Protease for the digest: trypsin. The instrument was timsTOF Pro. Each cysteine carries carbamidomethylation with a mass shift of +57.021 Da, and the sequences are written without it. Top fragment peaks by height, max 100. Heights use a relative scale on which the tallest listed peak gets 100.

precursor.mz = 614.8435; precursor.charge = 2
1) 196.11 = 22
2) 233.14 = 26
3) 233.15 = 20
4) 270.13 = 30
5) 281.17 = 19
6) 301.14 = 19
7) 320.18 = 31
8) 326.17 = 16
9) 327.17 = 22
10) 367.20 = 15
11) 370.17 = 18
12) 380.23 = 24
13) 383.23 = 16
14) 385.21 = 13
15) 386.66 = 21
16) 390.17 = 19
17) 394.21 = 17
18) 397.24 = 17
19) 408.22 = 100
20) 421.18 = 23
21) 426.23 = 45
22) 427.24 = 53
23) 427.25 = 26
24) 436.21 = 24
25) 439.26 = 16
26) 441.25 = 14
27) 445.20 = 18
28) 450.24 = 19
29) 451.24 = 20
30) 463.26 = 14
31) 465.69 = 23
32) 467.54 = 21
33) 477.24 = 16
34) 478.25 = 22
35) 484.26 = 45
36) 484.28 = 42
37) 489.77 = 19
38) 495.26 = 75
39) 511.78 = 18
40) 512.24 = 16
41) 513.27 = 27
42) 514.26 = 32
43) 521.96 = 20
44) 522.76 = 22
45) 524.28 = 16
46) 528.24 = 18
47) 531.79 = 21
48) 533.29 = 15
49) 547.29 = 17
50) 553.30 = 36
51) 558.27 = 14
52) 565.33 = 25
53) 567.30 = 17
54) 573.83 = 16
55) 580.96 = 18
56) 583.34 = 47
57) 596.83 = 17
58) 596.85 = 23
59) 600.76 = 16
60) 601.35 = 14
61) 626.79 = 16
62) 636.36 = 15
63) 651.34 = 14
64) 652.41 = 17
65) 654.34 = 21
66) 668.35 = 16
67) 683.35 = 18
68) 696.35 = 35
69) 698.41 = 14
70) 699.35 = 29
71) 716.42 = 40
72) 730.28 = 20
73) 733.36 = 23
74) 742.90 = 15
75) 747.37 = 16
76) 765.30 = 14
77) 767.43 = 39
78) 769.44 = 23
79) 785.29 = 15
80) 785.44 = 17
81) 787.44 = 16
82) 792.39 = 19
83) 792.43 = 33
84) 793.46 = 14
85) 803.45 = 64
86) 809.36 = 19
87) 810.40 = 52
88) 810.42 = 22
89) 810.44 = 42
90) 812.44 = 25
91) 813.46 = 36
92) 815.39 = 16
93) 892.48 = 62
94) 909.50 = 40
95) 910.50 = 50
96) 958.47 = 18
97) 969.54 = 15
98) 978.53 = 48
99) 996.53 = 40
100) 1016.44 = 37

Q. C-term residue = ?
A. L/I = leucine or isoleucine.

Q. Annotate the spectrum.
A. 233.15 y_2; 320.18 y_3; 716.42 y_7; 803.45 y_8; 327.17 b_4; 426.23 b_5; 513.27 b_6; 810.44 b_9; 909.50 b_10; 996.53 b_11; 601.35 y_6-H2O; 698.41 y_7-H2O; 785.44 y_8-H2O; 408.22 b_5-H2O; 495.26 b_6-H2O; 792.43 b_9-H2O; 978.53 b_11-H2O; 385.21 int(TVSP); 397.24 int(PSLV); 553.30 int(PATVSP)

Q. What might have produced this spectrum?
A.
1. GPATVSPSLVSTL - 0.99

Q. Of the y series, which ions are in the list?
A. y2, y3, y7 and y8.